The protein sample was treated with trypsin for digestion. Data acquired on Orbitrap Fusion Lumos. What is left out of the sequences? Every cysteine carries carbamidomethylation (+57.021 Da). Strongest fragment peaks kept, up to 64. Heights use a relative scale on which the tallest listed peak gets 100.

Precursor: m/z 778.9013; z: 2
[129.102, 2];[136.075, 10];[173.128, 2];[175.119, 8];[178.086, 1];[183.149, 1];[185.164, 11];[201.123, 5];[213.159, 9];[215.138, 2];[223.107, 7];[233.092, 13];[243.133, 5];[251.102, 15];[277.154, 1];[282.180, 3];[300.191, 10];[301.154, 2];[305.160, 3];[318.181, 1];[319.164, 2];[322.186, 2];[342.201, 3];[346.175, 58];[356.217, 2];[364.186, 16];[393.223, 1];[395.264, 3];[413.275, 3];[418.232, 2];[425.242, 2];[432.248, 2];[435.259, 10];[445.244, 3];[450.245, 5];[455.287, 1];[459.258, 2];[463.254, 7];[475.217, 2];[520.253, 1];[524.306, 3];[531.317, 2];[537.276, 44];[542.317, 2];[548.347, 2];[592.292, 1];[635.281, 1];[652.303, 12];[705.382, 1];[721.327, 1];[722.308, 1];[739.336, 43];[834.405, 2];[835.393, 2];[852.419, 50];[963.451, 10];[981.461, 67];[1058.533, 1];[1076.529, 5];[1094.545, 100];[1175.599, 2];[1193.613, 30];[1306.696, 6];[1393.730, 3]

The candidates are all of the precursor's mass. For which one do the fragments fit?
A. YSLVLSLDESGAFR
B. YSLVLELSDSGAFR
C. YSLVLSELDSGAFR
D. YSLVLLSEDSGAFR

Chosen: B (YSLVLELSDSGAFR).

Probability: 99%
Fragment matches: 136.075: imm(Y) | 173.128: int SL-CO | 175.119: y1 | 185.164: int LV-CO | 201.123: int SL | 213.159: int LV | 215.138: int LE-CO | 223.107: a2 | 233.092: b2-H2O | 243.133: int LE | 251.102: b2 | 282.180: int SLV-H2O | 300.191: int SLV | 305.160: y2-NH3 | 322.186: y2 | 342.201: int VLE | 346.175: b3-H2O | 356.217: int LEL | 364.186: b3 | 393.223: y3 | 413.275: int SLVL | 435.259: a4 | 445.244: b4-H2O | 450.245: y4 | 455.287: int LVLE | 463.254: b4 | 520.253: y5-NH3 | 537.276: y5 | 635.281: y6-NH3 | 652.303: y6 | 705.382: b6 | 721.327: y7-H2O | 722.308: y7-NH3 | 739.336: y7 | 834.405: y8-H2O | 835.393: y8-NH3 | 852.419: y8 | 963.451: y9-H2O | 981.461: y9 | 1076.529: y10-H2O | 1094.545: y10 | 1175.599: y11-H2O | 1193.613: y11 | 1306.696: y12 | 1393.730: y13